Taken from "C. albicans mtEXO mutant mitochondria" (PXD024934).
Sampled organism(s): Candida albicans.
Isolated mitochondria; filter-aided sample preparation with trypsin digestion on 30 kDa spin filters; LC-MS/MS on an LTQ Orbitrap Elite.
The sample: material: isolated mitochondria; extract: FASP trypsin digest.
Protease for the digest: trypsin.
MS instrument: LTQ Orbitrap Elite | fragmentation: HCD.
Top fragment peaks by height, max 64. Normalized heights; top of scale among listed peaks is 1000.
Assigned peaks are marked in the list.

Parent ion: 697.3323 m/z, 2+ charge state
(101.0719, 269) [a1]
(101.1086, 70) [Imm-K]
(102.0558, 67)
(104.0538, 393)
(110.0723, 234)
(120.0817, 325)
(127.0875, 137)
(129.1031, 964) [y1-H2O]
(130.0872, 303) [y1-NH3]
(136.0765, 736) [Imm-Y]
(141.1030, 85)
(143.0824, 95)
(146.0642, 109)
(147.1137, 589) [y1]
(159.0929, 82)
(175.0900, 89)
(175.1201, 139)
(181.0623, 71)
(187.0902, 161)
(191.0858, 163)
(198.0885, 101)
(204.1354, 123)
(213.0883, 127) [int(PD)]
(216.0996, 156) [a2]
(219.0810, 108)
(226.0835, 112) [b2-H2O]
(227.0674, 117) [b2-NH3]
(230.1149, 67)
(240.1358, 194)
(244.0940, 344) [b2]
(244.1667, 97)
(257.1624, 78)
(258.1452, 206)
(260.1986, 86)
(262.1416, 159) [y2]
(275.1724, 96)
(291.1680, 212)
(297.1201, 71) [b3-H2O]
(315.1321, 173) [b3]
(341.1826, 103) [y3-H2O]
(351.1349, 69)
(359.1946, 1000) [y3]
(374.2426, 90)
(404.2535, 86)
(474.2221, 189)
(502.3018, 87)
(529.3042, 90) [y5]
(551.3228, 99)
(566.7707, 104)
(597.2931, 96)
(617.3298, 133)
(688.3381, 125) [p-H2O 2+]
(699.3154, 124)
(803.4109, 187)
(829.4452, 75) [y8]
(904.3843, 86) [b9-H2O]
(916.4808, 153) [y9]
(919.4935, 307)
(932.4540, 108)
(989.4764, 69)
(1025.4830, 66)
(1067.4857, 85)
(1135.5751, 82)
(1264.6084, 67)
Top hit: QDAYSSNVGIPDK, 0.90
Modifications: none
Formula: C59H92N16O23
Monoisotopic mass: 1392.6521 Da
Precursor error: -1.5 ppm
Bond coverage: 8 of 12
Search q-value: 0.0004
From protein: Coatomer subunit gamma (SEC21, A0A1D8PDE3)
Protein positions: 9-21
Order taken from the database: Q1-D2, S6-V8, G9-I10
Likely interfering peptide: KETDPDGVFLSGK, 2+, precursor 696.86. Ions: 204.1354 [y2], 258.1452 [b2], 291.1680 [y3], 404.2535 [y4], 474.2221 [b4], 551.3228 [y5], 919.4935 [y9], 1135.5751 [y11], 1264.6084 [y12]